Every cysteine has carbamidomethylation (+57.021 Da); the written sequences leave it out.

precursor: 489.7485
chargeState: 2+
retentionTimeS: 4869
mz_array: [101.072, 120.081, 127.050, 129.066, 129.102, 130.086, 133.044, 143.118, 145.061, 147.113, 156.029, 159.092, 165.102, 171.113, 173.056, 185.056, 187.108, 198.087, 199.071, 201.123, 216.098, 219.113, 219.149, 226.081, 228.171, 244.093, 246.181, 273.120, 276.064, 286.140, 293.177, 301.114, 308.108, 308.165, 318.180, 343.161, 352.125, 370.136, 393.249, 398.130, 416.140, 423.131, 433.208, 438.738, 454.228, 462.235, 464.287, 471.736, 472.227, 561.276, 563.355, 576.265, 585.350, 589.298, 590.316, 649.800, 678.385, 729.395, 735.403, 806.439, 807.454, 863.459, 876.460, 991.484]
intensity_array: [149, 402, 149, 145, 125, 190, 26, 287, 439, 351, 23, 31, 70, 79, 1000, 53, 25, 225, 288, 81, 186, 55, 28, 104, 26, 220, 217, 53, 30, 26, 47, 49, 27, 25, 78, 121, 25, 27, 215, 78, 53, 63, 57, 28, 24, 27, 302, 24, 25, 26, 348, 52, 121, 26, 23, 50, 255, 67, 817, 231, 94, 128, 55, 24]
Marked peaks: [(101.07, "int. GA-CO"), (120.08, "F immonium"), (129.07, "int. GA"), (129.10, "y1-H2O+"), (130.09, "y1-NH3+"), (143.12, "int. VA-CO"), (145.06, "a2+"), (147.11, "y1+"), (171.11, "int. VA"), (173.06, "b2+"), (216.10, "a3+"), (219.11, "int. AF"), (226.08, "b3-H2O+"), (228.17, "y2-H2O+"), (244.09, "b3+"), (246.18, "y2+"), (273.12, "a4+"), (286.14, "int. DVA"), (301.11, "b4+"), (318.18, "int. VAF"), (343.16, "int. AGDV"), (393.25, "y3+"), (398.13, "b5-H2O+"), (416.14, "b5+"), (433.21, "int. DVAF"), (464.29, "y4+"), (563.36, "y5+"), (678.39, "y6+"), (735.40, "y7+"), (806.44, "y8+"), (863.46, "y9+")]
Peptide call: DGAGDVAFVK
Reliability: confident, 99%
Also possible: none found
Formula: C43H67N11O15
Calculated monoisotopic mass: 977.4818 Da
Neutral mass: 977.482 Da

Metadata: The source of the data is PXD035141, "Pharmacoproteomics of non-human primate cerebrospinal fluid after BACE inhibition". Source organism: Macaca mulatta. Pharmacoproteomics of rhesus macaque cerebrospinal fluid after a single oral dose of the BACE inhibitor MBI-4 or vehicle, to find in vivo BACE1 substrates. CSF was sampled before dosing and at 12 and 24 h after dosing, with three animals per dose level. Cleaved with trypsin. MS instrument: Q Exactive | fragmentation: HCD.